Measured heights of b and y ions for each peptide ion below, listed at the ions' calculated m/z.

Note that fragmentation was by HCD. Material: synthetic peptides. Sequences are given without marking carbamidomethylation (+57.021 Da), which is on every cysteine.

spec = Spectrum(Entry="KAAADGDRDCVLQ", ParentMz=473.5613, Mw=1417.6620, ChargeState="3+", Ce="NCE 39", mz=[147.076, 530.727, 260.160, 450.712, 200.139, 580.262, 271.176, 342.214, 457.241, 1060.448, 900.417, 629.289, 1159.516], intensity=[1000, 394, 131, 130, 79, 70, 62, 55, 45, 44, 25, 20, 17], ion=["y1", "b10++", "y2", "b9++", "b2", "b11++", "b3", "b4", "b5", "b10", "b9", "b7", "b11"])

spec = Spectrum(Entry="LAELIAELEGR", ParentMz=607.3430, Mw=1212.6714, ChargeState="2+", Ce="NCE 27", mz=[674.347, 787.431, 314.171, 427.255, 185.128, 603.310, 900.515, 1029.557, 474.267, 540.339, 361.183, 1100.595, 232.140, 611.376, 740.419, 394.219, 175.119, 515.282], intensity=[1000, 617, 476, 404, 297, 277, 231, 194, 158, 113, 77, 60, 57, 42, 35, 29, 27, 21], ion=["y6", "y7", "b3", "b4", "b2", "y5", "y8", "y9", "y4", "b5", "y3", "y10", "y2", "b6", "b7", "y7++", "y1", "y9++"])

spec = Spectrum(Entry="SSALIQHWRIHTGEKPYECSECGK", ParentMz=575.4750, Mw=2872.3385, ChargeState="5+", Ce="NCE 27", mz=[175.071, 758.677, 801.364, 712.991, 839.058, 565.218, 740.270, 772.821, 364.165, 580.240, 650.965, 246.108, 869.313, 147.113, 722.298, 1129.429, 359.193, 876.753, 204.134, 629.266, 841.351, 370.639, 1032.376, 493.208, 665.362, 472.277, 540.291, 737.394, 712.032, 561.236, 247.107, 515.550, 496.600], intensity=[1000, 708, 558, 474, 356, 304, 252, 217, 214, 174, 158, 145, 135, 127, 116, 107, 103, 94, 88, 71, 69, 55, 49, 45, 41, 36, 35, 28, 28, 25, 23, 21, 19], ion=["b2", "y18+++", "y19+++", "y17+++", "y20+++", "y9++", "y6", "y13++", "y3", "y5", "y16+++", "b3", "y7", "y1", "y12++", "y9", "b4", "y21+++", "y2", "y10++", "y14++", "y6++", "y8", "y4", "b11++", "b5", "b9++", "b7", "b18+++", "y14+++", "y4++", "y13+++", "b13+++"])

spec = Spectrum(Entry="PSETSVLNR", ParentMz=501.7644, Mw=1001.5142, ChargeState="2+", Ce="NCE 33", mz=[905.469, 818.437, 689.394, 185.092, 588.346, 175.119, 402.246, 314.135, 415.182, 289.162], intensity=[1000, 486, 446, 365, 329, 157, 134, 91, 67, 36], ion=["y8", "y7", "y6", "b2", "y5", "y1", "y3", "b3", "b4", "y2"])

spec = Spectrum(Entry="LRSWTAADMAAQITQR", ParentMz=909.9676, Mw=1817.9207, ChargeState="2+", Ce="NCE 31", mz=[901.453, 918.483, 175.119, 1175.584, 1104.547, 1033.510, 1276.631, 270.192, 1549.743, 787.442, 1302.626, 1174.567, 1415.710, 357.224, 1462.711, 404.225, 716.405, 552.269, 645.368, 1103.530, 517.309, 651.817, 786.426, 715.389, 1644.816, 1516.758, 853.426, 644.352, 303.178, 708.359, 587.787, 451.230], intensity=[1000, 667, 185, 156, 125, 112, 101, 100, 92, 87, 83, 75, 61, 55, 52, 48, 47, 47, 46, 42, 40, 36, 30, 28, 27, 26, 26, 24, 21, 21, 21, 17], ion=["b8", "y8", "y1", "y11", "y10", "y9", "y12", "b2", "y14", "y7", "b12", "b11", "b13", "b3", "y13", "y3", "y6", "b10++", "y5", "b10", "y4", "b12++", "b7", "b6", "b15", "b14", "y15++", "b5", "y2", "b13++", "b11++", "b8++"])

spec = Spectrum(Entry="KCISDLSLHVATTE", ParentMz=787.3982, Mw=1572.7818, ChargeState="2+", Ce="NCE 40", mz=[917.476, 527.771, 249.108, 289.133, 804.392, 148.060, 657.320, 604.276, 402.217, 1054.535, 717.360, 489.249, 612.824, 577.305, 350.156, 770.404], intensity=[1000, 615, 560, 538, 412, 389, 239, 233, 194, 163, 146, 113, 82, 70, 58, 50], ion=["b8", "b9++", "y2", "b2", "b7", "y1", "y6", "b5", "b3", "b9", "b6", "b4", "b11++", "b10++", "y3", "y7"])

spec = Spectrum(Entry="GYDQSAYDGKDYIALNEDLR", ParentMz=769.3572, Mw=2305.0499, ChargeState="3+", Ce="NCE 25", mz=[830.437, 921.947, 646.315, 759.400, 878.431, 1043.490, 842.912, 1363.544, 761.381, 943.521, 774.336, 221.092, 703.867, 336.119, 532.273, 985.976, 288.203, 682.276, 738.818, 1200.480, 622.247, 551.210, 785.310, 1476.628, 1547.665, 464.178, 403.230, 415.722, 1221.611, 380.203, 1106.584, 830.878, 675.357, 175.119], intensity=[1000, 694, 681, 530, 467, 463, 393, 225, 218, 173, 165, 165, 158, 156, 156, 155, 146, 146, 134, 96, 94, 84, 65, 64, 34, 34, 31, 31, 30, 29, 29, 28, 27, 25], ion=["y7", "y16++", "y5", "y6", "y15++", "y18++", "y14++", "b12", "y13++", "y8", "b14++", "b2", "y12++", "b3", "y4", "y17++", "y2", "b12++", "b13++", "b11", "b6", "b5", "b7", "b13", "b14", "b4", "y3", "y7++", "y10", "y6++", "y9", "b15++", "y11++", "y1"])

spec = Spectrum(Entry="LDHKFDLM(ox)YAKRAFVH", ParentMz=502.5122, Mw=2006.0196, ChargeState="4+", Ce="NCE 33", mz=[156.077, 496.277, 593.643, 757.385, 626.337, 569.795, 631.986, 414.746, 821.432, 229.118, 378.687, 255.145, 366.177, 756.367, 547.957, 828.484, 417.894, 494.272, 683.850, 641.341, 991.547, 435.229, 629.352, 379.227, 505.259, 321.174, 380.199, 508.747, 617.991, 584.968, 331.187, 869.452, 402.214], intensity=[1000, 326, 202, 140, 138, 132, 125, 114, 108, 108, 103, 81, 75, 73, 67, 58, 51, 50, 46, 46, 43, 42, 37, 25, 22, 22, 16, 15, 15, 14, 14, 12, 12], ion=["y1", "y8++", "y14+++", "y12++", "y10++", "y9++", "y15+++", "y7++", "y13++", "b2", "b6++", "y2", "b3", "b6", "y13+++", "y7", "y10+++", "b4", "y11++", "b5", "y8", "b7++", "y5", "y6++", "y12+++", "b5++", "y9+++", "b8++", "b15+++", "b14+++", "y8+++", "b7", "y3"])

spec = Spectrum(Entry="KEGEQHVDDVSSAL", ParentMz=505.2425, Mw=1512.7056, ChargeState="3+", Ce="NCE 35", mz=[519.728, 132.102, 569.262, 203.139, 462.215, 709.326, 612.778, 355.167, 1038.449, 808.395, 404.701, 656.294, 572.267, 923.422, 258.145, 444.209, 1137.517, 691.813, 290.171], intensity=[1000, 593, 252, 147, 115, 83, 82, 77, 65, 62, 57, 51, 30, 23, 21, 19, 18, 13, 9], ion=["b9++", "y1", "b10++", "y2", "b8++", "b6", "b11++", "b6++", "b9", "b7", "b7++", "b12++", "b5", "b8", "b2", "b4", "b10", "b13++", "y3"])

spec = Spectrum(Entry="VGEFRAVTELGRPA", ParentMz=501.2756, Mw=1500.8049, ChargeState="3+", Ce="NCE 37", mz=[701.875, 608.844, 400.230, 513.314, 187.108, 743.405, 673.365, 642.357, 660.346, 157.097, 913.510, 842.473, 759.415, 589.309, 286.140, 989.505, 535.309, 580.309, 343.209, 257.161, 860.462, 295.158, 330.677], intensity=[1000, 517, 289, 284, 227, 215, 155, 148, 103, 90, 85, 73, 62, 47, 39, 37, 34, 27, 25, 16, 16, 9, 7], ion=["y13++", "y11++", "y4", "y5", "y2", "y7", "y12++", "y6", "b6", "b2", "y9", "y8", "b7", "b5", "b3", "b9", "y10++", "b11++", "y3", "y5++", "b8", "b5++", "b6++"])

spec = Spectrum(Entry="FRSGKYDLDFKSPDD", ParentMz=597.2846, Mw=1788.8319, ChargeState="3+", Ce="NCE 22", mz=[541.767, 427.711, 484.253, 708.320, 346.124, 823.347, 722.865, 679.349, 576.325, 936.431, 433.157, 561.251, 615.301, 828.904, 134.045, 370.198, 739.389, 607.764, 771.391, 854.416, 743.838, 1051.458, 468.719, 249.072, 391.209, 304.177], intensity=[1000, 931, 691, 435, 427, 419, 396, 366, 264, 227, 217, 173, 169, 157, 146, 118, 64, 62, 55, 51, 51, 50, 47, 43, 40, 33], ion=["b9++", "b7++", "b8++", "y6", "y3", "y7", "b12++", "b11++", "b5", "y8", "y4", "y5", "b10++", "b14++", "y1", "b6++", "b6", "y10++", "b13++", "b7", "y13++", "y9", "y8++", "y2", "b3", "b2"])

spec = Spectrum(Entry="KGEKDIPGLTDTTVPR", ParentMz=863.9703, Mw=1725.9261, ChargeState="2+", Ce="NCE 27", mz=[1056.568, 671.372, 443.261, 1169.652, 573.336, 799.923, 1284.679, 558.288, 1154.605, 272.172, 789.410, 959.516, 771.412, 1455.769, 315.166, 175.119, 706.891], intensity=[1000, 561, 209, 194, 180, 142, 119, 108, 89, 72, 51, 45, 45, 44, 44, 41, 37], ion=["y10", "b6", "b4", "y11", "y5", "y15++", "y12", "b5", "b11", "y2", "y7", "y9", "y14++", "b14", "b3", "y1", "y13++"])

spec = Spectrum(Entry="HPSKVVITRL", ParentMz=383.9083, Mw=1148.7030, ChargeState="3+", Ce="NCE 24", mz=[502.335, 506.829, 601.403, 389.251, 324.695, 275.161, 235.119, 700.472, 549.314, 301.205, 450.246, 458.303, 414.787, 132.102, 381.237, 251.671, 648.383, 828.567, 915.599, 288.203, 225.627, 350.739], intensity=[1000, 853, 657, 486, 235, 194, 187, 138, 111, 88, 72, 67, 62, 58, 52, 38, 36, 35, 32, 26, 18, 10], ion=["y4", "y9++", "y5", "y3", "b6++", "b5++", "b2", "y6", "b5", "y5++", "b4", "y8++", "y7++", "y1", "b7++", "y4++", "b6", "y7", "y8", "y2", "b4++", "y6++"])

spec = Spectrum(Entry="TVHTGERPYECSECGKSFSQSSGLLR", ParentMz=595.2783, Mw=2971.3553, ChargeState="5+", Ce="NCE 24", mz=[458.309, 545.341, 632.373, 738.318, 709.307, 709.312, 773.833, 288.203, 713.859, 781.004, 273.174, 585.781, 665.796, 401.287, 660.284, 810.015, 316.690, 338.182, 175.119, 633.844, 882.359, 201.123, 853.849, 731.330, 516.225, 229.658, 439.230, 391.201], intensity=[1000, 823, 772, 480, 387, 387, 233, 229, 199, 185, 165, 162, 157, 135, 111, 86, 83, 72, 68, 66, 64, 60, 52, 44, 43, 39, 35, 33], ion=["y4", "y5", "y6", "b19+++", "b18+++", "b12++", "b13++", "y2", "y13++", "b20+++", "y5++", "b10++", "b11++", "y3", "b17+++", "b21+++", "y6++", "b3", "y1", "y12++", "b15++", "b2", "b14++", "y19+++", "b13+++", "y4++", "b4", "b7++"])